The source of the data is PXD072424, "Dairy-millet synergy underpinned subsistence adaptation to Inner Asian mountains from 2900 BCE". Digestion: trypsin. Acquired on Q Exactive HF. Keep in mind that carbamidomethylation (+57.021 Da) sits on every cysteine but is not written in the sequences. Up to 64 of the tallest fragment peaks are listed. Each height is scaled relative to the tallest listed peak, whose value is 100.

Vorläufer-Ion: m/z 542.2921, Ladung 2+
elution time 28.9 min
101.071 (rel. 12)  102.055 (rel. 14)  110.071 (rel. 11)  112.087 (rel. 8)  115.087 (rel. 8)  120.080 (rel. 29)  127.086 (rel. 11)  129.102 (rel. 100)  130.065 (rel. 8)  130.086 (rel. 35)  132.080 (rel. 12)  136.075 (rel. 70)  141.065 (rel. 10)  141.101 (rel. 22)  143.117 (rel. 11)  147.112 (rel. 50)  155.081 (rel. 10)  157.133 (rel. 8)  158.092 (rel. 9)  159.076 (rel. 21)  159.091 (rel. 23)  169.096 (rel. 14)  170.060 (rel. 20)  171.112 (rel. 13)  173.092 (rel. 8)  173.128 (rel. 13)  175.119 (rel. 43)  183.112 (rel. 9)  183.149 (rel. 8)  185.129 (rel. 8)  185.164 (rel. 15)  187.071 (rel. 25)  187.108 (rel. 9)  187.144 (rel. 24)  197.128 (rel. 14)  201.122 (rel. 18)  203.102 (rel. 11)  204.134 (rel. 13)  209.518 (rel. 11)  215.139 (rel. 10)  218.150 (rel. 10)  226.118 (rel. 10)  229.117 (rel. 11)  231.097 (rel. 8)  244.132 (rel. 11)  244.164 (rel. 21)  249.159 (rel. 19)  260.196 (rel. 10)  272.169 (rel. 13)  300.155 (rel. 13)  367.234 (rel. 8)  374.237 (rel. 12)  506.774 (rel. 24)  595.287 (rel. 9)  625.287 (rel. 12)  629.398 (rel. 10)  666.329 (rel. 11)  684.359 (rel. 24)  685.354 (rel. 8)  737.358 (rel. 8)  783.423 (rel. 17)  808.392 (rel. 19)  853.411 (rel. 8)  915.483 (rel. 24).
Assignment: APGNGEAIGGLK - 0.99
Modifications: none
Elemental formula: C46H78N14O16
Calculated monoisotopic mass: 1082.5720 Da
Precursor error: -2.2 ppm
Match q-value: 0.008
Precursor neutral mass: 1082.570 Da
Specificity: one end was not made by the enzyme
Order not shown by the fragments: N4-I8
Fragment ions: 129.10 (y1-H2O); 147.11 (y1); 130.09 (y1-NH3); 506.77 (y11++); 915.48 (y10); 141.10 (a2); 169.10 (b2); 102.06 (immonium E); 374.24 (y4); 260.20 (y2); 226.12 (b3)